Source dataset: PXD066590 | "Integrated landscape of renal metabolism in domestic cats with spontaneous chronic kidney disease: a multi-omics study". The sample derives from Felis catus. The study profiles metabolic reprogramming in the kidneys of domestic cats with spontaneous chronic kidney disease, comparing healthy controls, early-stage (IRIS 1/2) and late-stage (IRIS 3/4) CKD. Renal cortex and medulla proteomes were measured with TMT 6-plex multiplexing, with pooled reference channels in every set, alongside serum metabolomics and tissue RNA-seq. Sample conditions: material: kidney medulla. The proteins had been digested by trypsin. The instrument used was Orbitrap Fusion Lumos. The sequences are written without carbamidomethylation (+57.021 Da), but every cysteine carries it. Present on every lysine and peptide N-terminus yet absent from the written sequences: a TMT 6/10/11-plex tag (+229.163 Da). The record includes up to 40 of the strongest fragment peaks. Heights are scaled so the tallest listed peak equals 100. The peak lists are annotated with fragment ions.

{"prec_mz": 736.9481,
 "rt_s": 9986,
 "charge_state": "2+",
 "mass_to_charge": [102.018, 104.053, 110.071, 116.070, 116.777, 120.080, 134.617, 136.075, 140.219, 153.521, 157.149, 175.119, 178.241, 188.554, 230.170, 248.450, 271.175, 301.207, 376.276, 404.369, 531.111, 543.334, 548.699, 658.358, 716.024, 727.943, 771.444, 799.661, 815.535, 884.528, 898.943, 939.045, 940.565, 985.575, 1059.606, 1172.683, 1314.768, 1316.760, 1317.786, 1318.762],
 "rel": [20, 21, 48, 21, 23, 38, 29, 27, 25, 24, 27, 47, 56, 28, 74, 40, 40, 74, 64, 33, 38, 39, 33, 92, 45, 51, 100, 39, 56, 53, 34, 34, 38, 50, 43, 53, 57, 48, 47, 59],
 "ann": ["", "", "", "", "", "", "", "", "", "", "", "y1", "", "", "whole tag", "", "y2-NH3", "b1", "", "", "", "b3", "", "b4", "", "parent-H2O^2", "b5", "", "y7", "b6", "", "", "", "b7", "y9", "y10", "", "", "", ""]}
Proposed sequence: ALEDLLTSLLR (confidence 99%)
Molecular formula: C63[13C]4H118N15[15N]O20 | Theoretical neutral mass: 1471.8813 Da | Precursor mass error: +0.2 ppm | Intensity explained: 44% | Bond coverage: 8 of 10 | Protein match: Maestro heat like repeat family member 1 (MROH1, A0ABI7VTE4) | Position in protein: 898-908 | Taxon: Felis catus | Order taken from the database: S8-L10